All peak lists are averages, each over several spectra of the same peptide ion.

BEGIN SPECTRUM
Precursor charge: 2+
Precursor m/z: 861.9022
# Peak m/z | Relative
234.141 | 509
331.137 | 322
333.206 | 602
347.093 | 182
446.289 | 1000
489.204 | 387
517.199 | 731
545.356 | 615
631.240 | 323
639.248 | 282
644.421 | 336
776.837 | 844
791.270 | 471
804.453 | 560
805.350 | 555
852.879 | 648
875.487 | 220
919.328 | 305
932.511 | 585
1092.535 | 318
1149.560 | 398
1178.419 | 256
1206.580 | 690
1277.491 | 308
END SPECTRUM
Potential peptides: {"LGC[Carbamidomethyl]GEGGC[Carbamidomethyl]GAC[Carbamidomethyl]VVLVSK": "confident"}
Modifications: carbamidomethylation on C3, carbamidomethylation on C8 and carbamidomethylation on C11 | Elemental formula: C69H119N21O24S3 | Calculated mass: 1721.7899 Da | Order not fixed by the main ion series: G4-E5, S16-K17
Peak annotations: 234.14 [y2+] | 331.14 [b3+] | 333.21 [y3+] | 347.09 [internal C[Carbamidomethyl]GE] | 446.29 [y4+] | 489.20 [a5+] | 517.20 [b5+] | 545.36 [y5+] | 631.24 [b7+] | 644.42 [y6+] | 776.84 [y15++] | 791.27 [b8+] | 804.45 [y7+] | 805.35 [y16++] | 852.88 [precursor-H2O++] | 875.49 [y8+] | 919.33 [b10+] | 932.51 [y9+] | 1092.54 [y10+] | 1149.56 [y11+] | 1178.42 [b12+] | 1206.58 [y12+] | 1277.49 [b13+]

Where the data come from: This sample is of Zea mays origin. Fragmented by CID.